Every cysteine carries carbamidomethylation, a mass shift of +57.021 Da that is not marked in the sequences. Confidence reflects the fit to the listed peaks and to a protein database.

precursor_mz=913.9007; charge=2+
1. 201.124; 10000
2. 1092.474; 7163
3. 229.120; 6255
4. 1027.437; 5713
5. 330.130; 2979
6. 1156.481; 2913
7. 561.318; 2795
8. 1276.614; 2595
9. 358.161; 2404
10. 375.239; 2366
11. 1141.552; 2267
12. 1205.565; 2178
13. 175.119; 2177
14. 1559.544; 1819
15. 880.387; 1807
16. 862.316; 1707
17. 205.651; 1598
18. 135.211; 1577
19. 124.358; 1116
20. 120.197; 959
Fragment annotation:
175.119  y1 +R
375.239  y3 +SL
561.318  y4 +W
880.387  y7 +GM(+15.99)D
1027.437  y8 +M(+15.99)
1156.481  y9 +E
229.120  b2 +DL
358.161  b3 +E
1205.565  y10-CH4SO
201.124  a2
330.130  internal-EEA
Proposed sequence: DLEEALEM(+15.99)GM(+15.99)DWSLR, 99%
Mods: oxidation on M8 and oxidation on M10; Matched intensity: 67%; Cleavages seen: 8 of 14; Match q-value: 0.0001; Measured neutral mass: 1825.787 Da; Residues the ladder does not order: D1-L2, E4-L6, G9-D11, S13-L14

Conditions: The study covers Spodoptera frugiperda and Trichoplusia ni. Protease: trypsin. Processing: isotope clusters collapsed and converted to charge 1; other peaks left as measured.